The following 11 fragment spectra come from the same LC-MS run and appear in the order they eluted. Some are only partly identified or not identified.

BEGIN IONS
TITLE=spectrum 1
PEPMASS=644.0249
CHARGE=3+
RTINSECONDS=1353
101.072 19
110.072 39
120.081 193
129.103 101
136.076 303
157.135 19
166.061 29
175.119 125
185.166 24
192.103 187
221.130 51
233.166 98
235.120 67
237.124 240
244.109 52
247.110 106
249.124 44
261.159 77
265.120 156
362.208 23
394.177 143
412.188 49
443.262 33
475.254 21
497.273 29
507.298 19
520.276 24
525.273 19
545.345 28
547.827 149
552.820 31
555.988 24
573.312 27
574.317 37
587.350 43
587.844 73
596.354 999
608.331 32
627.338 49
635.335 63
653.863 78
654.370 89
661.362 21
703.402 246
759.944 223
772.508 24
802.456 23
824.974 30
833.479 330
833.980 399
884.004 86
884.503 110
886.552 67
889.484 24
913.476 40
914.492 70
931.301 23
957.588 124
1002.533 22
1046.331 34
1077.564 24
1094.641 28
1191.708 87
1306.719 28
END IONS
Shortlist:
1. YTFIVDPHANKVEIK(+27.99)K [more likely than not]
2. YTFIVDPHANK(+27.99)VEIKK [less likely]
3. YTFIVDPHANKVEIKK(+27.99) [less likely]
The peaks do not settle the modification site.
Fragment matches under the best match: 110.072 = Imm-H, 120.081 = Imm-F, 129.103 = y(1)-H2O, 136.076 = Imm-Y, 221.130 = int TF-CO, 235.120 = int PH, 237.124 = a(2), 247.110 = b(2)-H2O, 249.124 = int TF, 265.120 = b(2), 394.177 = b(3)-H2O, 412.188 = b(3), 525.273 = b(4), 545.345 = y(4), 547.827 = y(9)++, 555.988 = y(14)+++, 587.350 = y(10)-H2O++, 587.844 = y(10)-NH3++, 596.354 = y(10)++, 635.335 = b(11)-NH3++, 653.863 = y(11)++, 654.370 = y(11)++ iso1, 703.402 = y(12)++, 759.944 = y(13)++, 772.508 = y(6), 824.974 = y(14)-NH3++, 833.479 = y(14)++, 833.980 = y(14)++ iso1, 884.004 = y(15)++, 884.503 = y(15)++ iso1, 886.552 = y(7), 957.588 = y(8), 1094.641 = y(9), 1191.708 = y(10), 1306.719 = y(11)

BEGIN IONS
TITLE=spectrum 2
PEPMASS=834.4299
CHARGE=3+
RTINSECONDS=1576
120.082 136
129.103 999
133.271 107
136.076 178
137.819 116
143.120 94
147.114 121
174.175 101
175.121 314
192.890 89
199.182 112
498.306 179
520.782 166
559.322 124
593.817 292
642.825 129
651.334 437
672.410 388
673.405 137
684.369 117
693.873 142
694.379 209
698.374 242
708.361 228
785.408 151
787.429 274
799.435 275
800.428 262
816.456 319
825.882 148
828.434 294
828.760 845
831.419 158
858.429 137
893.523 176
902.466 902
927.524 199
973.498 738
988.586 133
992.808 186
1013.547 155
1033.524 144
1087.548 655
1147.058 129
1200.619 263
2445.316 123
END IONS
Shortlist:
1. VREIAETKMQDLNAN(+0.98)DIEAAIR [almost certain]
Fragment matches: 175.121 = y(1), 498.306 = b(4), 520.782 = b(9)-H2O++, 559.322 = y(5), 593.817 = b(10)++, 642.825 = b(11)-NH3++, 651.334 = b(11)++, 672.410 = y(6), 698.374 = b(6), 787.429 = y(7), 799.435 = b(7), 828.434 = precursor-H2O+++, 828.760 = precursor-NH3+++, 902.466 = y(8), 927.524 = b(8), 973.498 = y(9), 1087.548 = y(10), 1200.619 = y(11)

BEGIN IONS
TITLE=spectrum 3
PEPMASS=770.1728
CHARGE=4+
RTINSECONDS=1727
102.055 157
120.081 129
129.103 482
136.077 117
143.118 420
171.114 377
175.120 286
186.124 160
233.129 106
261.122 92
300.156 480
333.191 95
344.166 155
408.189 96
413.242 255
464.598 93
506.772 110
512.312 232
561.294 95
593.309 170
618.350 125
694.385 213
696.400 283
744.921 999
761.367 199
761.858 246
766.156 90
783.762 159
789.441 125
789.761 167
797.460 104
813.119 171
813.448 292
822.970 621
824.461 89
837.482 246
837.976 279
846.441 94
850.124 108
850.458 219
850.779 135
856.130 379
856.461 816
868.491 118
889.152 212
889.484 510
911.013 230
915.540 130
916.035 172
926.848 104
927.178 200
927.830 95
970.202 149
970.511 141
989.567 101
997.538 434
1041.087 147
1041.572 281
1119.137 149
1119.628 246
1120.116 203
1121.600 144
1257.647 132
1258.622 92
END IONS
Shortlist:
1. RGIELVEAEPYFGKPGVPGVDRPPTQLR [highly likely]
Fragment matches: 102.055 = Imm-E, 120.081 = Imm-F, 136.077 = Imm-Y, 175.120 = y(1), 300.156 = int GIE, 413.242 = int GIEL, 464.598 = y(13)+++, 593.309 = int PYFGK, 618.350 = y(11)++, 694.385 = y(19)+++, 696.400 = y(13)++, 744.921 = y(14)++, 789.761 = b(22)+++, 797.460 = b(7), 837.482 = y(16)++, 868.491 = b(8), 911.013 = y(17)++, 970.511 = b(18)++, 997.538 = b(9), 1041.087 = y(19)++, 1121.600 = y(10)-NH3, 1257.647 = b(11)

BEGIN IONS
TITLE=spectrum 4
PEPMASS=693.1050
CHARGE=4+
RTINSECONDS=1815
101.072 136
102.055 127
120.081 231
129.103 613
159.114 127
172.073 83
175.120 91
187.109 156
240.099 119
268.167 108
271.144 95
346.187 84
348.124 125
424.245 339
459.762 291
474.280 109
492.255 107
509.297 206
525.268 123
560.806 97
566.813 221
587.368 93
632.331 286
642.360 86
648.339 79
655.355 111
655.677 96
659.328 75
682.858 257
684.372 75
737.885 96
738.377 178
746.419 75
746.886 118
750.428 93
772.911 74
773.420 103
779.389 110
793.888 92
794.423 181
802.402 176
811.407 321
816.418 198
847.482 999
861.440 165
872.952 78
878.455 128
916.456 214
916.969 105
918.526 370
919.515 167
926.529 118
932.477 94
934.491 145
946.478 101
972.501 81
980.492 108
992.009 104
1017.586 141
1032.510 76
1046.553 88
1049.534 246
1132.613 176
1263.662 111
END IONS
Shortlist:
1. VSDTKFTVNGVEQTMDVAPYVK(+14.02)NGR [about even]
Fragment matches: 101.072 = Imm-Q, 102.055 = Imm-E, 120.081 = Imm-F, 159.114 = a(2), 172.073 = int NG, 175.120 = y(1), 187.109 = b(2), 268.167 = int VAP, 346.187 = y(3), 348.124 = int TMD, 424.245 = y(7)++, 459.762 = y(8)++, 509.297 = y(9)++, 525.268 = b(10)++, 566.813 = y(10)++, 587.368 = y(5), 632.331 = y(11)++, 682.858 = y(12)++, 737.885 = y(13)-H2O++, 738.377 = y(13)-NH3++, 746.886 = y(13)++, 750.428 = y(6), 779.389 = b(7), 802.402 = y(14)-H2O++, 811.407 = y(14)++, 847.482 = y(7), 861.440 = b(8)-NH3, 878.455 = b(8), 918.526 = y(8), 946.478 = y(17)++, 1017.586 = y(9), 1032.510 = b(10)-NH3, 1049.534 = b(10), 1132.613 = y(10), 1263.662 = y(11)

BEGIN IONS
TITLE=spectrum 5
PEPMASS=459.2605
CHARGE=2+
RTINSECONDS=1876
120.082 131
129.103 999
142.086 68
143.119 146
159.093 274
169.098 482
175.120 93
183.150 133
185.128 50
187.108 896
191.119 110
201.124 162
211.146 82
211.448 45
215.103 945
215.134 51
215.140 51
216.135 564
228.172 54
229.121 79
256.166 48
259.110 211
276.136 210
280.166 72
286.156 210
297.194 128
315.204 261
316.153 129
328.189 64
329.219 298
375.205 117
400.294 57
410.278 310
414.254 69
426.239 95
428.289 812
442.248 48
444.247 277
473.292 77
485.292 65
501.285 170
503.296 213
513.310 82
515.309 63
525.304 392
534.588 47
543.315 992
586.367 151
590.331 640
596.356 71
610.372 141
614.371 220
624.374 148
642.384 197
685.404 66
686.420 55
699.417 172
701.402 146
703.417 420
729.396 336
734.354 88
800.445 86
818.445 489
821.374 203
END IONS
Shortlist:
1. VDLSKVWA [almost certain]
Fragment matches: 159.093 = Imm-W, 187.108 = a(2), 201.124 = int LS, 215.103 = b(2), 216.135 = int SK, 228.172 = int KV, 229.121 = int DL, 276.136 = y(2), 286.156 = int VW, 297.194 = int SKV-H2O, 315.204 = int SKV, 316.153 = int DLS, 328.189 = b(3), 329.219 = int LSK, 375.205 = y(3), 414.254 = int KVW, 428.289 = int LSKV, 444.247 = int DLSK, 485.292 = y(4)-H2O, 501.285 = int SKVW, 503.296 = y(4), 525.304 = b(5)-H2O, 543.315 = b(5), 590.331 = y(5), 624.374 = b(6)-H2O, 642.384 = b(6), 685.404 = y(6)-H2O, 703.417 = y(6), 818.445 = y(7)

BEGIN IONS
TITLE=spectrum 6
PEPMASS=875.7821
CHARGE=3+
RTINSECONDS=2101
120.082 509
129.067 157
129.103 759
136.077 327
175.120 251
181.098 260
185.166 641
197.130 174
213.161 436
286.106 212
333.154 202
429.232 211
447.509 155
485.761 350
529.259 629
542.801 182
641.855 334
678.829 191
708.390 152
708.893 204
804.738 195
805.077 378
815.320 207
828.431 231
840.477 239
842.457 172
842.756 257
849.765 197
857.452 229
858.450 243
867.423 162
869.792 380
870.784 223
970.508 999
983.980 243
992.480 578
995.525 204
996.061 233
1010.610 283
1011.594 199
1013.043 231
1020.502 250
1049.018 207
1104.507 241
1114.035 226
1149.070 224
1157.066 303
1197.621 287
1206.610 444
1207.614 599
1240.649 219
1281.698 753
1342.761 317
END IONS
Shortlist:
1. VIVSEIPGTTRDAIDTYFEREGR via the M+1 peak [highly likely]
Fragment matches: 120.082 = Imm-F, 136.077 = Imm-Y, 175.120 = y(1), 181.098 = y(3)++, 185.166 = a(2), 213.161 = b(2), 529.259 = y(8)++, 678.829 = y(11)++, 804.738 = y(21)+++, 805.077 = y(21)+++ iso1, 983.980 = y(17)-NH3++, 992.480 = y(17)++, 1049.018 = y(18)++, 1157.066 = y(20)++, 1206.610 = y(21)++

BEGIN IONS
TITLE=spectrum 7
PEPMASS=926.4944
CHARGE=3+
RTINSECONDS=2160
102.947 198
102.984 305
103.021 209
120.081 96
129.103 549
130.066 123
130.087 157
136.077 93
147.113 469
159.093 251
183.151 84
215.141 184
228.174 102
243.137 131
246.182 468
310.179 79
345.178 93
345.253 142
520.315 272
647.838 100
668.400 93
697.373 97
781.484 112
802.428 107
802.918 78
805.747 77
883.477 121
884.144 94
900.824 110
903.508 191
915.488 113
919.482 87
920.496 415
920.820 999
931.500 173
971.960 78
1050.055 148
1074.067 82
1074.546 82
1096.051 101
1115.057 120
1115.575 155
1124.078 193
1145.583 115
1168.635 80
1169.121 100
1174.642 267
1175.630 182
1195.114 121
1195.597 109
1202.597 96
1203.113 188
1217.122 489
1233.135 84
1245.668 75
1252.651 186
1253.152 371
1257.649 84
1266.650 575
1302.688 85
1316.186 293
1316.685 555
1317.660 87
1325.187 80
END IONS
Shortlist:
1. KSEPIIIFMADKTEP(+15.99)GAWNLPLYK [less likely]
2. KSEPIIIFMADKTEPGAW(+15.99)NLPLYK [less likely]
The peaks do not settle the modification site.
Fragment matches under the best match: 120.081 = Imm-F, 129.103 = y(1)-H2O, 130.087 = y(1)-NH3, 136.077 = Imm-Y, 147.113 = y(1), 159.093 = Imm-W, 310.179 = y(2), 345.178 = b(3), 520.315 = y(4), 668.400 = b(6), 781.484 = b(7), 802.428 = b(14)++, 920.496 = precursor-H2O+++, 920.820 = precursor-NH3+++, 1168.635 = y(20)++, 1174.642 = y(10), 1245.668 = b(11), 1316.186 = b(23)++, 1316.685 = y(23)-NH3++, 1325.187 = y(23)++

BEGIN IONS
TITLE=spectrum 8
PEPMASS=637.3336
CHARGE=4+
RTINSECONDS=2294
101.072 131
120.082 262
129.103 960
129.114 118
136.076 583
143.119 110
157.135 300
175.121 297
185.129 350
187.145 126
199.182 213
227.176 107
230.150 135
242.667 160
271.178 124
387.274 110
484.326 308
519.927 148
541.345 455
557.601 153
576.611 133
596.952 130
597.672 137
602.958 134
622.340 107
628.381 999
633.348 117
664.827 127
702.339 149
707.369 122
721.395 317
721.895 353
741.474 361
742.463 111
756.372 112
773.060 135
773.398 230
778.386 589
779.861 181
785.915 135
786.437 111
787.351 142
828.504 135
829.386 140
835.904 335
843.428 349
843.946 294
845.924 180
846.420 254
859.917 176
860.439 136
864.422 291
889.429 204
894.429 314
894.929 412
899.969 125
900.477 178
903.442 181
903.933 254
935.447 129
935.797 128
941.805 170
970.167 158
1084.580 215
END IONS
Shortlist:
1. TKYVGIITPEMGINYSLSGPVLR with a calcium ion in place of two protons (+37.947 Da) (unlocalised) [highly likely]
Fragment matches: 129.114 = Imm-R, 136.076 = Imm-Y, 175.121 = y(1), 230.150 = b(2), 242.667 = y(4)++, 271.178 = y(5)++, 387.274 = y(3), 484.326 = y(4), 541.345 = y(5), 628.381 = y(6), 664.827 = b(12)++, 741.474 = y(7), 778.386 = b(14)++, 828.504 = y(8), 835.904 = y(15)++, 859.917 = b(15)++, 894.429 = b(16)-H2O++, 894.929 = b(16)-NH3++, 903.442 = b(16)++

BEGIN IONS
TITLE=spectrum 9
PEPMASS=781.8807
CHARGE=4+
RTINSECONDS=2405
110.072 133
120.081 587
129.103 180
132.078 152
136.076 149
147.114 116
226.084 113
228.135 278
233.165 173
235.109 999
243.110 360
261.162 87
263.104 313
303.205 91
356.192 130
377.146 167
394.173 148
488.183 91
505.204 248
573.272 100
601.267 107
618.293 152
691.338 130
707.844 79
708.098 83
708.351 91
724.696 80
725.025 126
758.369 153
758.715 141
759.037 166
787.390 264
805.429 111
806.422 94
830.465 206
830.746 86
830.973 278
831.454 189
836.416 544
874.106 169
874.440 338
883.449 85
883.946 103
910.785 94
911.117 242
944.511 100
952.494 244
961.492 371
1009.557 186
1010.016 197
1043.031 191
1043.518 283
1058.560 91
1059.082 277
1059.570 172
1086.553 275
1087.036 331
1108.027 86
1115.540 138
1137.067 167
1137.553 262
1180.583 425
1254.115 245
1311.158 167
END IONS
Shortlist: unidentified

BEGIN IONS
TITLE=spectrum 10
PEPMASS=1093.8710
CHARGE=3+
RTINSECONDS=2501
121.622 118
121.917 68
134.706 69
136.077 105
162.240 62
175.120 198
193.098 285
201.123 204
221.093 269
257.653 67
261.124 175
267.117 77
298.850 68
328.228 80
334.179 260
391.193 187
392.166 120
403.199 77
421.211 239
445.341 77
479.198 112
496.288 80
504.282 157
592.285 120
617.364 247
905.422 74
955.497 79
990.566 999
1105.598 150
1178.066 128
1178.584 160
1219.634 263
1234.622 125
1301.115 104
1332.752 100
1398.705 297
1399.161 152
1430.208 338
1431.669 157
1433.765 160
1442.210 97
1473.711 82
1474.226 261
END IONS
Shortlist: unknown

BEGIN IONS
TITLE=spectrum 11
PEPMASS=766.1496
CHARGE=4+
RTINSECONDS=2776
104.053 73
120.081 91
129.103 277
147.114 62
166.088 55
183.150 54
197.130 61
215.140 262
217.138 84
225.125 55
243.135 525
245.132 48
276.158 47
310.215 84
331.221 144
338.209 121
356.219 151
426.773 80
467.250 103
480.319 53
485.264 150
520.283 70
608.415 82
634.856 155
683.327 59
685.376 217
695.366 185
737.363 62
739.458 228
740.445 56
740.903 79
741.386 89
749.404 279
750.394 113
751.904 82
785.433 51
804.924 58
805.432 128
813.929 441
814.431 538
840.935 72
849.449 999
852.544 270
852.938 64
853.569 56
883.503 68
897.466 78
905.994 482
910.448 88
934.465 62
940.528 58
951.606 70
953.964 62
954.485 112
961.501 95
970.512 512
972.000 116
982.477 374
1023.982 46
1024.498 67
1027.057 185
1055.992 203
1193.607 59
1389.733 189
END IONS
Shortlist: none found

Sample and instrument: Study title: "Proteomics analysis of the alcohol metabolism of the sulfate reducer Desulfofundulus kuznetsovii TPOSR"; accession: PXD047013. Taxonomy: Desulfofundulus sp. TPOSR. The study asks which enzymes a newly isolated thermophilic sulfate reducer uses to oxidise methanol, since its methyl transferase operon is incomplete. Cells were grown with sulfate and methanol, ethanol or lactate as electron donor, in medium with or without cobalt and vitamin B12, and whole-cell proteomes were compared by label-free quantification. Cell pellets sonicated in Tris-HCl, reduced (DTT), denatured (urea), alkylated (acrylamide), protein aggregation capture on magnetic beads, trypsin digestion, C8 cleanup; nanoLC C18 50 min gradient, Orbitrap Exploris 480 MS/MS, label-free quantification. The sample was digested using trypsin. Spectra from Orbitrap Exploris 480, fragmentation method HCD.